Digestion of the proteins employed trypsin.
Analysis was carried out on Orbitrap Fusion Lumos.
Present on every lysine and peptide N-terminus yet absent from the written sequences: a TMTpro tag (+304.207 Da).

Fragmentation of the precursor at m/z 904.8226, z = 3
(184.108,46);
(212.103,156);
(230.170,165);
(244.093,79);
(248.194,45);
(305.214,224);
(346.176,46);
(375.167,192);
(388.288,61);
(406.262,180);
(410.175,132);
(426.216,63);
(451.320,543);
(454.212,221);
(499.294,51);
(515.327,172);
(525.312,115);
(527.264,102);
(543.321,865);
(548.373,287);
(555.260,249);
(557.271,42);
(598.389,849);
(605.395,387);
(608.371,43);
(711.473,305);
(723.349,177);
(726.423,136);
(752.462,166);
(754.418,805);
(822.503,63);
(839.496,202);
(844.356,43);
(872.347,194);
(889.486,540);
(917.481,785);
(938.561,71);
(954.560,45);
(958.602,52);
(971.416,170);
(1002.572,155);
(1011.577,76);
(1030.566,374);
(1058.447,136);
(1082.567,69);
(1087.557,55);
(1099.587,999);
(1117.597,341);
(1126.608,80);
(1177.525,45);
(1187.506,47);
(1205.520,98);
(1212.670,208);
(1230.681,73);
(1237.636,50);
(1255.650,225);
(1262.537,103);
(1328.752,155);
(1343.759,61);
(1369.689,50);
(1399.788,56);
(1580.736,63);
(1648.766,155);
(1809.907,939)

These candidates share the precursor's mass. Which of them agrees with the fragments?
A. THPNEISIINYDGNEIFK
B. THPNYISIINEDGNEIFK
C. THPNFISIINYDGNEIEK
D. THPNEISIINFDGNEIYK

THPNYISIINEDGNEIFK (B).

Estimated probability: 99%
Ions assigned:
- 451.320: y1
- 598.389: y2
- 711.473: y3
- 954.560: y5
- 1011.577: y6
- 1126.608: y7
- 1255.650: y8
- 1369.689: y9
- 406.262: b1
- 543.321: b2
- 754.418: b4
- 917.481: b5
- 1030.566: b6
- 1117.597: b7
- 1230.681: b8
- 1343.759: b9
- 822.503: y4-H2O
- 1237.636: y8-H2O
- 889.486: y13-H2O^2+
- 525.312: b2-H2O
- 1099.587: b7-H2O
- 1212.670: b8-H2O
- 515.327: a2
- 726.423: a4
- 1002.572: a6
- 184.108: int(PN-CO)
- 212.103: int(PN)
- 244.093: int(NE)
- 375.167: int(PNY)
- 305.214: cleaved tag